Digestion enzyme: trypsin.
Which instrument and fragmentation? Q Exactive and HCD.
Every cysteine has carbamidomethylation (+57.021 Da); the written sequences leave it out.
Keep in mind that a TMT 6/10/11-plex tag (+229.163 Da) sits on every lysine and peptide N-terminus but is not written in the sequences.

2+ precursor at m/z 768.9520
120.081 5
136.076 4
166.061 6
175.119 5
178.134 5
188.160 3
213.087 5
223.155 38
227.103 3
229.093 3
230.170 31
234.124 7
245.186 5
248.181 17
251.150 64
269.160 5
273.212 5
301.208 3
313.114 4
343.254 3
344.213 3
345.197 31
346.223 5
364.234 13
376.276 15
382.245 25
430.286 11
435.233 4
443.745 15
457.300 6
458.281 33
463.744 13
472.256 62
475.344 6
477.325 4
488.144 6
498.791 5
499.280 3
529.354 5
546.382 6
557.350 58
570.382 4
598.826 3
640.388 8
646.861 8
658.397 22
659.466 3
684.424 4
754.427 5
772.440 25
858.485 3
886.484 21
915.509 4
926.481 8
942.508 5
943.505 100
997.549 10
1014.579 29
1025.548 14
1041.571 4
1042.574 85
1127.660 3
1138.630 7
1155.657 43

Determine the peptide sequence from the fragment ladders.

Neutral precursor mass: 1535.889 Da, from m/z 768.9520 at charge 2+.

Start at 1.007 (a proton) and follow the b series from the N-terminus:
b1 345.197: +344.190 = D with the terminal +229.16
b2 458.281: +113.084 = L/I
b3 557.350: +99.069 = V
b4 658.397: +101.047 = T
b5 772.440: +114.043 = N
b6 886.484: +114.044 = N
b7 943.505: +57.021 = G
b8 1042.574: +99.069 = V
b9 1155.657: +113.083 = L/I
Remainder from the last b ion to MH+ minus water: 363.23 = an unresolved gap

Combined: DLVTNNGVL[363.23 Da]. These steps give only the mass of each gap. L = Leu or Ile.

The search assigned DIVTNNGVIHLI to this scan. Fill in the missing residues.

363.23 Da is HLI, whose residues add up to 363.227.
Its calculated mass is 1535.887 Da, and the precursor gives 1535.889.

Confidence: firm
What each peak is:
m/z 223.155: int IH-CO
m/z 229.093: int NN
m/z 230.170: whole tag
m/z 245.186: y2
m/z 251.150: int IH
m/z 345.197: b1
m/z 364.234: y3-H2O
m/z 382.245: y3
m/z 430.286: a2
m/z 458.281: b2
m/z 529.354: a3
m/z 557.350: b3
m/z 640.388: b4-H2O
m/z 646.861: b10^2+
m/z 658.397: b4
m/z 754.427: b5-H2O
m/z 772.440: b5
m/z 858.485: a6
m/z 886.484: b6
m/z 915.509: a7
m/z 926.481: b7-NH3
m/z 943.505: b7
m/z 1014.579: a8
m/z 1025.548: b8-NH3
m/z 1042.574: b8
m/z 1127.660: a9
m/z 1138.630: b9-NH3
m/z 1155.657: b9